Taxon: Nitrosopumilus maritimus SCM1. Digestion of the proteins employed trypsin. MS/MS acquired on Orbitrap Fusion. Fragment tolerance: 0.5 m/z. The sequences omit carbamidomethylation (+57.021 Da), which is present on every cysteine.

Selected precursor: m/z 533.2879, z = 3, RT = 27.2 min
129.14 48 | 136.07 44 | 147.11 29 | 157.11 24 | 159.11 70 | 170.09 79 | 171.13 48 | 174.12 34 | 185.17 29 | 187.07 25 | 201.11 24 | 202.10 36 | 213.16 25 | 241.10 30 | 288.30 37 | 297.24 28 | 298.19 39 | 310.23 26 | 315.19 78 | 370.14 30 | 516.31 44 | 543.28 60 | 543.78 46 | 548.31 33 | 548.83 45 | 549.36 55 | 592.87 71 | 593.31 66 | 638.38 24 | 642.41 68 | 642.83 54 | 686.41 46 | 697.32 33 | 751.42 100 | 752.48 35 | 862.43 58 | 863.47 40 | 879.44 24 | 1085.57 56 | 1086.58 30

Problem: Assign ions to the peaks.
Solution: [(549.36, "y4"), (686.41, "y5"), (1085.57, "y9"), (543.28, "y9++"), (592.87, "y10++"), (642.41, "y11++"), (202.10, "b2"), (315.19, "b3"), (157.11, "y1-H2O"), (185.17, "b2-NH3"), (297.24, "b3-H2O"), (298.19, "b3-NH3"), (174.12, "a2"), (1086.58, "y9 isotope")]

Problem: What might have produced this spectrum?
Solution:
- NSIVVGENVHNIFR [0.99]

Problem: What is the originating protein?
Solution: histidine kinase (Nmar_1766, A9A3W2), residues 539 to 552.

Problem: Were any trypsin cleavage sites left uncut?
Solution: None were missed.

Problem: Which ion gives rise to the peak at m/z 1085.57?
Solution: Assignment for m/z 1085.57: y9, i.e. the last 9 residues (GENVHNIFR), charge 1+.

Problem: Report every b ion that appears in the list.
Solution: b2 and b3.